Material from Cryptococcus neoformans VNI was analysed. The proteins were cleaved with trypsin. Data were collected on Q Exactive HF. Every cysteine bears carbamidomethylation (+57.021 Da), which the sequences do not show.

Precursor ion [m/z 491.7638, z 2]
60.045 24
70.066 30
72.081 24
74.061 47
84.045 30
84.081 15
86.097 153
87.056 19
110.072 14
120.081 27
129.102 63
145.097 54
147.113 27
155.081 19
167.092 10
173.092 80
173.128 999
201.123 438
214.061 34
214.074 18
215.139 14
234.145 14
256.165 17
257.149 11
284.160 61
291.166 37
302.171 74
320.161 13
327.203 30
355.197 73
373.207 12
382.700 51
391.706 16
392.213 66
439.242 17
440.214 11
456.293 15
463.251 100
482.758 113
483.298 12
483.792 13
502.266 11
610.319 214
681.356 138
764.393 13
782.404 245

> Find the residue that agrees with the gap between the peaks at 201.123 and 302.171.
Observed difference: 101.048. Matching residue: threonine (T). Residue mass: 101.048.

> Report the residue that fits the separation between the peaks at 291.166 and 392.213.
The separation is 101.047, consistent with threonine (T) at residue mass 101.048.

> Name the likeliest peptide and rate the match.
SLTAFATGSK
P(correct): 99%

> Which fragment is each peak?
{"a(1)+": 60.05, "Imm-T": 74.06, "Imm-K-NH3": 84.08, "Imm-L/I": 86.10, "Imm-F": 120.08, "y(1)-H2O+": 129.10, "int(TA-CO)": 145.10, "y(1)+": 147.11, "int(TA-H2O)": 155.08, "int(TA)": 173.09, "a(2)+": 173.13, "b(2)+": 201.12, "int(LT)": 215.14, "y(2)+": 234.15, "b(3)-H2O+": 284.16, "y(3)+": 291.17, "b(3)+": 302.17, "int(TAF)": 320.16, "b(4)-H2O+": 355.20, "b(4)+": 373.21, "y(8)-H2O++": 382.70, "y(8)++": 391.71, "y(4)+": 392.21, "y(9)-H2O++": 439.24, "y(5)+": 463.25, "parent-H2O++": 482.76, "b(5)-H2O+": 502.27, "y(6)+": 610.32, "y(7)+": 681.36, "y(8)-H2O+": 764.39, "y(8)+": 782.40}

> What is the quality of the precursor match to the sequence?
Computed m/z 491.7638, giving -0.1 ppm error.